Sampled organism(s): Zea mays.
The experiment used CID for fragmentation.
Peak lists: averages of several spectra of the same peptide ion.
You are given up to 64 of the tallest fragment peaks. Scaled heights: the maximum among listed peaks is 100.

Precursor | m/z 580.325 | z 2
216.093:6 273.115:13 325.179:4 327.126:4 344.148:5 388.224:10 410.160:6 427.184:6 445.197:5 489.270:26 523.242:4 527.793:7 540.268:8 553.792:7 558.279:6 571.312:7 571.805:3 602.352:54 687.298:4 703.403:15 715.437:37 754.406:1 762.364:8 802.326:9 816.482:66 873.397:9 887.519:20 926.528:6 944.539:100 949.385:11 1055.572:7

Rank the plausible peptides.
SQGATILTGGVR, probability 0.99

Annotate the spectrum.
944.539 = y10 | 816.482 = y8 | 602.352 = y6 | 715.437 = y7 | 489.270 = y5 | 887.519 = y9 | 273.115 = b3 | 388.224 = y4 | 540.268 = b6-H2O | 1055.572 = y11-NH3 | 527.793 = y11-H2O^2+ | 571.312 = p-H2O^2+ | 427.184 = b5-H2O | 558.279 = b6 | 926.528 = y10-H2O | 216.093 = b2 | 344.148 = b4 | 445.197 = b5 | 327.126 = b4-NH3 | 571.805 = p-NH3^2+

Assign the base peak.
It is y10 at m/z 944.539: the last 10 residues (GATILTGGVR), charge 1+.